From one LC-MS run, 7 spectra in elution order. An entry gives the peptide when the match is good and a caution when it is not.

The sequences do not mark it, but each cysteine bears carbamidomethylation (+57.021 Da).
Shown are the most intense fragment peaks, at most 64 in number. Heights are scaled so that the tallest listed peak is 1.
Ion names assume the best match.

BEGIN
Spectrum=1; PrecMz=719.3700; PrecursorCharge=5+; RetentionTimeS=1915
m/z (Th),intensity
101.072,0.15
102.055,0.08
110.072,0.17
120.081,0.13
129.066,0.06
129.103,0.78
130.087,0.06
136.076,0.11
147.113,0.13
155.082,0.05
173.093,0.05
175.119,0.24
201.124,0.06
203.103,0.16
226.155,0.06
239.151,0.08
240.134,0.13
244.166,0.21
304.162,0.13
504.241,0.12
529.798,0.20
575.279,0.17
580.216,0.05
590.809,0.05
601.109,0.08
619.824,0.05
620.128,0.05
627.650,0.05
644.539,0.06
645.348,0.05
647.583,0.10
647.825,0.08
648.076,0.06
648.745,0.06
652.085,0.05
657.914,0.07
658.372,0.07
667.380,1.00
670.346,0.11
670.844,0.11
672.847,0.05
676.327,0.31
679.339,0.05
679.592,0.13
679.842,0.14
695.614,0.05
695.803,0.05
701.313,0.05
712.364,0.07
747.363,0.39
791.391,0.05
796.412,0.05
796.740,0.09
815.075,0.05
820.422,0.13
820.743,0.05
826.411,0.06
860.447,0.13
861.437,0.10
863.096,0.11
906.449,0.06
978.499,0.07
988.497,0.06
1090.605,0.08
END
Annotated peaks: [(175.119, "y1"), (304.162, "y2"), (504.241, "y4"), (575.279, "y5"), (676.327, "y6"), (747.363, "y7"), (860.447, "y8"), (988.497, "y9"), (239.151, "b2-H2O"), (240.134, "b2-NH3"), (120.081, "b2-H2O²⁺"), (101.072, "a1"), (102.055, "E immonium"), (110.072, "H immonium")]
Top hit: QKEQQLKEVAEKQEATRQDHAQQLATAAEER as its M+1 isotope - 90%
Protein's organism: Homo sapiens

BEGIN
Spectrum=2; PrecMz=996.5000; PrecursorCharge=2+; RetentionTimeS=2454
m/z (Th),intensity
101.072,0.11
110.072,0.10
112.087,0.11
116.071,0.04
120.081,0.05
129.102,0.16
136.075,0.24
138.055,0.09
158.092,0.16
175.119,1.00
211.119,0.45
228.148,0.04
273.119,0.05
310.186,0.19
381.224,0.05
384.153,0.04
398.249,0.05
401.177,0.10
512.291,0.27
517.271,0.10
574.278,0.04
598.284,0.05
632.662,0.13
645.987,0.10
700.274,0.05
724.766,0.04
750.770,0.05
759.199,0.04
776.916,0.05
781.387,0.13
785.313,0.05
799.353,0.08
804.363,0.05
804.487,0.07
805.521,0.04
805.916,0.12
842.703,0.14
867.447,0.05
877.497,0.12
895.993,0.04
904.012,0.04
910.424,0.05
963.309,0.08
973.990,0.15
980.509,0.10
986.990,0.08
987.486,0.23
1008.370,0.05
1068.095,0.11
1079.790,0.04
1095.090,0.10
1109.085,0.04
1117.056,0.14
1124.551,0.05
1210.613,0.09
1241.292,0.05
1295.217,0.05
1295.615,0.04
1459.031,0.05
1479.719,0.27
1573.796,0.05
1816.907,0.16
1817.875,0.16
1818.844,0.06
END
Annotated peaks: [(175.119, "y1"), (517.271, "y4"), (781.387, "y6"), (910.424, "y7"), (1124.551, "y9"), (1295.615, "y11"), (1479.719, "y13"), (228.148, "b2"), (398.249, "b4"), (512.291, "b5"), (867.447, "b9"), (980.509, "b10"), (1210.613, "b12"), (1573.796, "b15"), (1816.907, "b17"), (158.092, "y1-NH3"), (273.119, "y2-NH3"), (401.177, "y3-NH3"), (211.119, "b2-NH3"), (310.186, "b3-NH3"), (381.224, "b4-NH3"), (986.990, "prec-H2O²⁺"), (987.486, "prec-NH3²⁺"), (101.072, "Q immonium"), (112.087, "R-NH3 immonium"), (136.075, "Y immonium")]
Top hit: ARVANPSGNLTETYVQDR as its M+1 isotope - 90%
Protein's organism: Homo sapiens

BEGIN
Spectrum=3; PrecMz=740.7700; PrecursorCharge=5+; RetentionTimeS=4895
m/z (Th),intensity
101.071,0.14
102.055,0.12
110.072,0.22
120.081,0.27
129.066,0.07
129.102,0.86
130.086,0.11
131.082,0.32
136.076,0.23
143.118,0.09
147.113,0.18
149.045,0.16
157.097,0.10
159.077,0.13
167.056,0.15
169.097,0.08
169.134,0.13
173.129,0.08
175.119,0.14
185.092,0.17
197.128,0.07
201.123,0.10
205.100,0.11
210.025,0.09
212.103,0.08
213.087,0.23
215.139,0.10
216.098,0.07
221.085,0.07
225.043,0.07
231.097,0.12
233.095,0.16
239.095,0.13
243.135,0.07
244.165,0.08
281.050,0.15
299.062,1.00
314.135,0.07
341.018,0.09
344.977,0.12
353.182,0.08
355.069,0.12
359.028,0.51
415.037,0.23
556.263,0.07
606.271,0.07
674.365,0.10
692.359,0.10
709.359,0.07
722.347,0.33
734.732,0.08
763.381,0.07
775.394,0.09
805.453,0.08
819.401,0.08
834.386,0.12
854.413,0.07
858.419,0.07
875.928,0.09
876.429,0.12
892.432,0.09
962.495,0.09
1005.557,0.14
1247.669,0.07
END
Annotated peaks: [(147.113, "y1"), (606.271, "y5"), (834.386, "y7"), (962.495, "y8"), (674.365, "y12²⁺"), (775.394, "y14²⁺"), (875.928, "y16²⁺"), (159.077, "b2"), (129.102, "y1-H2O"), (130.086, "y1-NH3"), (131.082, "a2"), (102.055, "E immonium"), (110.072, "H immonium"), (876.429, "y16²⁺+i")]
Top hit: SAPDTELVN(deam)VTHLNTEVKNSSDTGKVKLDENSEK - 25%; else SAPDTELVNVTHLN(deam)TEVKNSSDTGKVKLDENSEK - 20%; else SAPDTELVNVTHLNTEVKN(deam)SSDTGKVKLDENSEK - 10%; else none of these - 45%
The peaks do not settle the modification site.

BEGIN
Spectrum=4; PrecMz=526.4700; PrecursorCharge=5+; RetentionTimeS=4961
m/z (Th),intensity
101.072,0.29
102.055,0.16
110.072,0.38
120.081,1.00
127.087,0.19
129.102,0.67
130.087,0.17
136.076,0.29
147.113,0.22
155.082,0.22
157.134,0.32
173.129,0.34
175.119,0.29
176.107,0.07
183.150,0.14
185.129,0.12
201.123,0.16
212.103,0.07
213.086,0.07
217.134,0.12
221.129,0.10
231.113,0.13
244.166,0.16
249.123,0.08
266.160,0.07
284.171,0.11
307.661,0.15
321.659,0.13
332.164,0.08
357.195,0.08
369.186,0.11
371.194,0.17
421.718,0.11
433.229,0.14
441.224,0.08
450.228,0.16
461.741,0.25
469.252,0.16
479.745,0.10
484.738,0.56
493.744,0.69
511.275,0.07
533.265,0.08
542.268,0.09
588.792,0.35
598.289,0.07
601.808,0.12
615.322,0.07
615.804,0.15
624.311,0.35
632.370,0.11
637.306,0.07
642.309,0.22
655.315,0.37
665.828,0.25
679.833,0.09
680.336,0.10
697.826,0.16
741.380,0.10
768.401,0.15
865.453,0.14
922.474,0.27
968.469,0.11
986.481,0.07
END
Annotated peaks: [(147.113, "y1"), (284.171, "y2"), (469.252, "y5"), (598.289, "y6"), (655.315, "y7"), (768.401, "y8"), (865.453, "y9"), (433.229, "y9²⁺"), (922.474, "y10"), (461.741, "y10²⁺"), (511.275, "y11²⁺"), (642.309, "b5"), (321.659, "b5²⁺"), (741.380, "b6"), (371.194, "b6²⁺"), (421.718, "b7²⁺"), (450.228, "b8²⁺"), (986.481, "b9"), (493.744, "b9²⁺"), (542.268, "b10²⁺"), (615.804, "b11²⁺"), (679.833, "b12²⁺"), (129.102, "y1-H2O"), (130.087, "y1-NH3"), (266.160, "y2-H2O"), (637.306, "y7-H2O"), (441.224, "b8-H2O²⁺"), (968.469, "b9-H2O"), (484.738, "b9-H2O²⁺"), (533.265, "b10-H2O²⁺"), (127.087, "int GP-CO"), (155.082, "int GP"), (173.129, "int VT-CO"), (201.123, "int VT"), (221.129, "int FT-CO"), (231.113, "int FT-H2O"), (249.123, "int FT"), (101.072, "Q immonium"), (102.055, "E immonium"), (110.072, "H immonium"), (120.081, "F immonium"), (136.076, "Y immonium"), (680.336, "b12²⁺+i")]
Top hit: YRGQHVTGSPFQFTVGPLGEGGAHK as its M+1 isotope - 90%
Protein's organism: Homo sapiens

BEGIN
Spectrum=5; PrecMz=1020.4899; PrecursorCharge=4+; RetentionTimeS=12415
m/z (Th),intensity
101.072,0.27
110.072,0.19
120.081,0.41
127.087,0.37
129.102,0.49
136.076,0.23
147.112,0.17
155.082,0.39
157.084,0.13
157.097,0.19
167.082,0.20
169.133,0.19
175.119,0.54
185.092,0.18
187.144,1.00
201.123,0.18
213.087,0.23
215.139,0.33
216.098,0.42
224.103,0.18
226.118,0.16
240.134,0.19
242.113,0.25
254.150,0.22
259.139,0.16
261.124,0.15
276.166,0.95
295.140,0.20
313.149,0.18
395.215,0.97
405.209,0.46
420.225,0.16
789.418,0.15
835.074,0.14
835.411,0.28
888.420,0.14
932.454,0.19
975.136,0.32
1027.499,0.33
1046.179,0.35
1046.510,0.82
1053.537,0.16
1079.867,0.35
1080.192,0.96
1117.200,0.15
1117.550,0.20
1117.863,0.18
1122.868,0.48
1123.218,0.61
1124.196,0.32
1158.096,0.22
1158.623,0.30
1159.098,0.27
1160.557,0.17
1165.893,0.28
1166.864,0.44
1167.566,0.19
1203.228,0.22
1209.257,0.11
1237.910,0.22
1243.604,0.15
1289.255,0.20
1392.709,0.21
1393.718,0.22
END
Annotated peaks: [(175.119, "y1"), (276.166, "y2"), (405.209, "y3"), (226.118, "y5³⁺"), (789.418, "y6"), (395.215, "y6²⁺"), (932.454, "y16²⁺"), (835.074, "y21³⁺"), (888.420, "y22³⁺"), (975.136, "y24³⁺"), (1046.179, "y27³⁺"), (1079.867, "y28³⁺"), (1122.868, "y29³⁺"), (1165.893, "y30³⁺"), (215.139, "b2"), (259.139, "y2-NH3"), (1243.604, "y21-NH3²⁺"), (254.150, "b3-H2O"), (187.144, "a2"), (216.098, "int TGG"), (224.103, "int GPS-H2O"), (242.113, "int GPS"), (295.140, "int PSQ-H2O"), (313.149, "int PSQ"), (101.072, "Q immonium"), (120.081, "F immonium"), (835.411, "y21³⁺+i"), (1046.510, "y27³⁺+i")]
Top hit: TLGPSQEETGGVFLCPWRAEGGQCPSLLFDLRDETR - 90%
Protein's organism: Homo sapiens

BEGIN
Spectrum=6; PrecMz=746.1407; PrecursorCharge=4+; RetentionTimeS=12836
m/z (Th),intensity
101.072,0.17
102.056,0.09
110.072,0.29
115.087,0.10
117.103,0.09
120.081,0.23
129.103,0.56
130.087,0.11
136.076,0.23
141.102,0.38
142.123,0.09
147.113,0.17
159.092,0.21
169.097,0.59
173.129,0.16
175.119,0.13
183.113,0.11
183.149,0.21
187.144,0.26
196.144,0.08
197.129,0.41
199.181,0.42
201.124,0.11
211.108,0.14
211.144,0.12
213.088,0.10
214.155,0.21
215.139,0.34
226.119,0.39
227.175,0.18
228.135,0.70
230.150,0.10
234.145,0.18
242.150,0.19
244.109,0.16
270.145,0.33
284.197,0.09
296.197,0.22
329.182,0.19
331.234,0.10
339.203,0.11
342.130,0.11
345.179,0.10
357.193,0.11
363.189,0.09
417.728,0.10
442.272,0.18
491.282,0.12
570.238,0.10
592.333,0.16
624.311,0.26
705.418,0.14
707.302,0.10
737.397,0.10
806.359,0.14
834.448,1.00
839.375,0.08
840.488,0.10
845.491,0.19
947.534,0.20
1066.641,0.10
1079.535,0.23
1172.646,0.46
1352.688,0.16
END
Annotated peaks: [(147.113, "y1"), (234.145, "y2"), (363.189, "y3"), (491.282, "y4"), (592.333, "y5"), (705.418, "y6"), (947.534, "y8"), (1352.688, "y11"), (1079.535, "y18²⁺"), (215.139, "b2"), (442.272, "b4"), (129.103, "y1-H2O"), (130.087, "y1-NH3"), (345.179, "y3-H2O"), (197.129, "b2-H2O"), (296.197, "b3-H2O"), (187.144, "a2"), (270.145, "int PAT"), (329.182, "int TVQ"), (339.203, "int QLP"), (342.130, "int PDE"), (570.238, "int PDEID"), (707.302, "int PDEIDH"), (101.072, "Q immonium"), (102.056, "E immonium"), (110.072, "H immonium"), (120.081, "F immonium")]
Top hit: LTVQLPATPDEIDHVFEEELLTKESK - 90%
Protein's organism: Homo sapiens

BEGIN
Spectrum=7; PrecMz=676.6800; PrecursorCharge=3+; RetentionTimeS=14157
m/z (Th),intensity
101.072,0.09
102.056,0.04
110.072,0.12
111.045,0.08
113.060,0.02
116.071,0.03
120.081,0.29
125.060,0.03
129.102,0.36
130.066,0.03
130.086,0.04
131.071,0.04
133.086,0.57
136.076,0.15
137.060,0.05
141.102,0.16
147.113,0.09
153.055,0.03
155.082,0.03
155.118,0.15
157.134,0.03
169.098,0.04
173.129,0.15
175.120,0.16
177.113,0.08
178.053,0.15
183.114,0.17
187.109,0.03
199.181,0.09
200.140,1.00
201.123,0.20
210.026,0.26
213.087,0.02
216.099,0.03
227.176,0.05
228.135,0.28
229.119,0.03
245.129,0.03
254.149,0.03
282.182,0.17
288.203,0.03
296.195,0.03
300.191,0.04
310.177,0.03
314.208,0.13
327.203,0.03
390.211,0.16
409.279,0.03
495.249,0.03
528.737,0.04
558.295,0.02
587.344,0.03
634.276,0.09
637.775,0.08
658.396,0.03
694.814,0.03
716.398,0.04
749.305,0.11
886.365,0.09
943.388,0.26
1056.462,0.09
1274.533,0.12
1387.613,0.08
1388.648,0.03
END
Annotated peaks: [(175.120, "y1"), (390.211, "y3"), (634.276, "y5"), (749.305, "y6"), (886.365, "y7"), (943.388, "y8"), (1056.462, "y9"), (528.737, "y9²⁺"), (1274.533, "y11"), (637.775, "y11²⁺"), (1387.613, "y12"), (228.135, "b2"), (327.203, "b3"), (310.177, "b3-NH3"), (200.140, "a2"), (282.182, "int IVS-H2O"), (296.195, "int SLL-H2O"), (300.191, "int IVS"), (314.208, "int SLL"), (102.056, "E immonium"), (110.072, "H immonium")]
Top hit: NIVSLLLSMLGHDEDNTR as its M+1 isotope - 90%
Protein's organism: Homo sapiens

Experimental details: The sample was prepared from Homo sapiens. Proteins were cut into peptides with trypsin. Peptide fragmentation: HCD.